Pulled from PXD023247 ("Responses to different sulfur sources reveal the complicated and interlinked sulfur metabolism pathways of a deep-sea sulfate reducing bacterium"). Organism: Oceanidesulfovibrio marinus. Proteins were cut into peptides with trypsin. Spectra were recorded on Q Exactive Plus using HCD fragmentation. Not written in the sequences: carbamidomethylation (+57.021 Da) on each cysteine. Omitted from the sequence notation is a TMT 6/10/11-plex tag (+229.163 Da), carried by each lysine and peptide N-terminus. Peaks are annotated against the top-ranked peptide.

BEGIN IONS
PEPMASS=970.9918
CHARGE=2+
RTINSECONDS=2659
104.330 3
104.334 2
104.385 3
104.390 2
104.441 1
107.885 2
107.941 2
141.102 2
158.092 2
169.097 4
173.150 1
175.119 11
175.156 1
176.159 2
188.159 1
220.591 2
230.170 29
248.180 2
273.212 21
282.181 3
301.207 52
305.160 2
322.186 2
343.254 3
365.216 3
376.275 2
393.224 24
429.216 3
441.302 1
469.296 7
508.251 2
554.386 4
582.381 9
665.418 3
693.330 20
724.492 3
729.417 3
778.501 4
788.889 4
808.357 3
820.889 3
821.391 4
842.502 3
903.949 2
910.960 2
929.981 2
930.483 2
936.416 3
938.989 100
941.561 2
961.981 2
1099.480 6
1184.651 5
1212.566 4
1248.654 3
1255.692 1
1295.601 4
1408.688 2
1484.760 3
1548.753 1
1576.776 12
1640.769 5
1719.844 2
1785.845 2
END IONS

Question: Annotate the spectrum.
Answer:
175.119 y1 +R
322.186 y2 +F
393.224 y3 +A
508.251 y4 +D
693.330 y6 +AN
808.357 y7 +D
936.416 y8 +Q
1099.480 y9 +Y
1212.566 y10 +I
1640.769 y14
820.889 y14++
301.207 b1 +A
469.296 b3 +PA
582.381 b4 +L
729.417 b5 +M[Oxidation]
842.502 b6 +I
1248.654 b9 +YQD
1548.753 b12 +AND
158.092 y1-NH3
305.160 y2-NH3
1295.601 y11-CH4SO
1408.688 y12-CH4SO
1576.776 y14-CH4SO
788.889 y14-CH4SO++
665.418 b5-CH4SO
778.501 b6-CH4SO
941.561 b7-CH4SO
1184.651 b9-CH4SO
1255.692 b10-CH4SO
1484.760 b12-CH4SO
273.212 a1
441.302 a3
554.386 a4
938.989 parent-CH4SO++
961.981 parent-H2O++
141.102 int PA-CO
169.097 int PA
282.181 int PAL
429.216 int PALM[Oxidation]
230.170 tag ion
821.391 y14++ isotope

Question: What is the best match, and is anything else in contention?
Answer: APALM[Oxidation]IYQDANDAFR
Chance of being right: 99%
Next best: none

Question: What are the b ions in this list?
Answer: b1, b3, b4, b5, b6, b9 and b12.

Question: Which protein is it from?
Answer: pyruvate carboxylase (E8L03_04525, A0ABX6NCB6), residues 938 to 952 (shared; other genes: 1).